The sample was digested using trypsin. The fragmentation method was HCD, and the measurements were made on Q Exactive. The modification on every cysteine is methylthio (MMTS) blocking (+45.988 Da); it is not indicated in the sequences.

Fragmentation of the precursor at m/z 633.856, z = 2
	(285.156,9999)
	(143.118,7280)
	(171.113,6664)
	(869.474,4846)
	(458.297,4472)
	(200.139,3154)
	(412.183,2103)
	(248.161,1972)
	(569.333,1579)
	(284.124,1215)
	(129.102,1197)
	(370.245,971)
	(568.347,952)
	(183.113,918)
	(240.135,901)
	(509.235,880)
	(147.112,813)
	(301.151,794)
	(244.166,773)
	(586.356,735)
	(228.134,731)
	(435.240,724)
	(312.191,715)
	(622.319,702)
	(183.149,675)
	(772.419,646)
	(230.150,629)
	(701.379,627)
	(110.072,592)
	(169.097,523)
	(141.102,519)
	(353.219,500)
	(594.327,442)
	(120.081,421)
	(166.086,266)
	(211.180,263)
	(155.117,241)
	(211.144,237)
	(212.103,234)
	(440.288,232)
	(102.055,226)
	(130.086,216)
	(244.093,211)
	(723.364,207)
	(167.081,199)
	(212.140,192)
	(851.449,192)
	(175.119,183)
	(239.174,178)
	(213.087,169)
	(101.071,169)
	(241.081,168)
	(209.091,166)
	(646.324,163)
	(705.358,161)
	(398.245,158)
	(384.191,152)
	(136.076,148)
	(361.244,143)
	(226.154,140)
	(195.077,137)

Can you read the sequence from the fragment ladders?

The 2+ precursor at m/z 633.856 corresponds to a neutral mass of 1265.697 Da.

Series: y; read from: C-terminus; start: water plus a proton (19.018):
y1 147.112: +128.094 = K
y2 248.161: +101.049 = T
y3 361.244: +113.083 = L/I
y4 458.297: +97.053 = P
y5 586.356: +128.059 = Q
y6 701.379: +115.023 = D
y7 772.419: +71.040 = A
y8 869.474: +97.055 = P
Difference between MH+ and the last y ion: 397.23 = a gap that this step does not resolve

The b ions, taken from the N-terminus, build up from a proton (1.007):
b2 171.113: +170.106 = possibly A + V, or G + L/I (order not shown)
b3 285.156: +114.043 = N

From b 285.156, y 869.474 and the neutral mass: 113.08 = L/I

What the steps support is {170.106}NLPADQPLTK; they leave the rest open. L is written for L/I.

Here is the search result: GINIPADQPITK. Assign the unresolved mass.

Gap 170.106 -> GI (170.106)
Total: 1265.698 Da calculated, 1265.697 Da from the precursor.

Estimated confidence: near certain
Labelled peaks: {"101.07": "immonium Q", "129.10": "y1-H2O", "130.09": "y1-NH3", "141.10": "internal-PA-CO", "143.12": "a2", "147.11": "y1", "169.10": "internal-PA", "171.11": "b2", "183.15": "internal-IP-CO", "200.14": "internal-IN-CO", "211.14": "internal-IP", "228.13": "internal-IN", "230.15": "y2-H2O", "244.09": "internal-DQ", "248.16": "y2", "284.12": "internal-PAD", "285.16": "b3", "312.19": "internal-PIT", "361.24": "y3", "412.18": "internal-PADQ", "435.24": "y8++", "440.29": "y4-H2O", "458.30": "y4", "509.24": "internal-PADQP", "568.35": "y5-H2O", "569.33": "y5-NH3", "586.36": "y5", "622.32": "internal-PADQPI", "701.38": "y6", "772.42": "y7", "869.47": "y8"}